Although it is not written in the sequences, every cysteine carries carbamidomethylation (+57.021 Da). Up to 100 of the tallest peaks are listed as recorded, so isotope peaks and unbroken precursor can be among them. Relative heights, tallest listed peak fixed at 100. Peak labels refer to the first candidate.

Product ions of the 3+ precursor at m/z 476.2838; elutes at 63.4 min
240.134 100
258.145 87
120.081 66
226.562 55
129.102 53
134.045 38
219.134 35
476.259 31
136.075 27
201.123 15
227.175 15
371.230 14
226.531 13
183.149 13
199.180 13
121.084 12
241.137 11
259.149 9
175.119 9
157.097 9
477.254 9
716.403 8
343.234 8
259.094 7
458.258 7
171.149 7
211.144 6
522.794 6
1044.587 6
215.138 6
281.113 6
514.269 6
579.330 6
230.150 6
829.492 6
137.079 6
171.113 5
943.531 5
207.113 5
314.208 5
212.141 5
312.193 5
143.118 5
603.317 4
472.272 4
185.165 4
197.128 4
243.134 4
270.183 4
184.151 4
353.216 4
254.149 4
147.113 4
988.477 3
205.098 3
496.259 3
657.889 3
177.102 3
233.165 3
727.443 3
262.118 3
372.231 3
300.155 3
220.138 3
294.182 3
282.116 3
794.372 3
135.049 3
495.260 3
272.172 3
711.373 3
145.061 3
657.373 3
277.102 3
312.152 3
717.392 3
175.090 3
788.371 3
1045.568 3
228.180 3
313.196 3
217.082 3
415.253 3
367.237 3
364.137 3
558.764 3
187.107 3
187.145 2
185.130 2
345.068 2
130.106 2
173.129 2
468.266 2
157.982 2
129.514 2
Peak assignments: a2 at 143.118; b2 at 171.113; y1 at 175.119; b3 at 270.183; y7^2 at 415.253; y8^2 at 472.272; y9^2 at 522.794; y10^2 at 579.330; y5 at 603.317; y12^2 at 657.373; y6 at 716.403; y7 at 829.492; y8 at 943.531; y9 at 1044.587
Likeliest peptide: IGVITNLLNKADR, 0.90
Modifications: none
Molecular formula: C62H111N19O19
Mass error: -0.6 ppm
Backbone bonds with an ion: 9 of 12
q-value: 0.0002
From protein: Phosphoglycerate kinase (pgk, H9UA74)
Organism: Fervidobacterium pennivorans
Residues the ladder does not order: N9-D12

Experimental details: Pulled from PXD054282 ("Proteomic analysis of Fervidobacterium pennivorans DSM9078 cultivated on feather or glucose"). The sample originates from Fervidobacterium pennivorans DSM 9078. Digestion: trypsin. Source instrument: Orbitrap Exploris 480.